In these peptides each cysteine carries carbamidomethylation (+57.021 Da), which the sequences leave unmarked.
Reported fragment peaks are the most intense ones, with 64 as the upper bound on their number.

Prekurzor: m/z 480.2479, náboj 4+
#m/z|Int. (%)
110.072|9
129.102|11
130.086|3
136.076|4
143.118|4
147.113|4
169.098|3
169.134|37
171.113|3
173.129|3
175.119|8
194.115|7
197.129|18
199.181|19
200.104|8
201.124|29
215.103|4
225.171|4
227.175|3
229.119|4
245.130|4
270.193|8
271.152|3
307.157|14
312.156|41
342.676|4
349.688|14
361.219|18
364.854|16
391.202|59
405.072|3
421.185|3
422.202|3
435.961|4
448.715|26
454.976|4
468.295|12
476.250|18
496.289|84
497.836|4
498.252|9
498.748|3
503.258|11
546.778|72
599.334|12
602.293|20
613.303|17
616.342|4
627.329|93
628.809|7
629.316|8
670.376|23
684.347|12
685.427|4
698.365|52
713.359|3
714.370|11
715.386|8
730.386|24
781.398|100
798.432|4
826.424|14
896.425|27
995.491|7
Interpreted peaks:
175.119 y1 +R
361.219 y3 +VS
476.250 y4 +N[Deamidated]
613.303 y5 +H
307.157 y5(2+)
684.347 y6 +A
342.676 y6(2+)
781.398 y7 +P
391.202 y7(2+)
896.425 y8 +D
448.715 y8(2+)
995.491 y9 +V
498.252 y9(2+)
546.778 y10(2+) +P
364.854 y10(3+)
270.193 b2 +RL
496.289 b4 +PE
627.329 b5 +M
698.365 b6 +A
349.688 b6(2+)
826.424 b7 +Q
602.293 y11-17(2+)
713.359 b13-17(2+)
468.295 a4
599.334 a5
670.376 a6
798.432 a7
169.098 internal-PA
169.134 internal-PV-28
197.129 internal-PV
200.104 internal-AQ
215.103 internal-VD
312.156 internal-PVD
421.185 internal-DPAH
110.072 imm. H
Best candidate: RLPEMAQPVDPAHN[Deamidated]VSR
Match confidence: almost certain, 99%
Also possible: none in contention
Modifications: deamidation on N14
Matched intensity: 81%
Backbone bonds with an ion: 13 of 16
Protein match: Angiopoietin-related protein 4 (ANGPTL4, Q9BY76)
Residues: 164-180
Order taken from the database: R1-L2, P3-E4, V15-S16

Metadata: The origin of the sample is Homo sapiens. Peptides were produced with trypsin as the protease. Fragmented by HCD.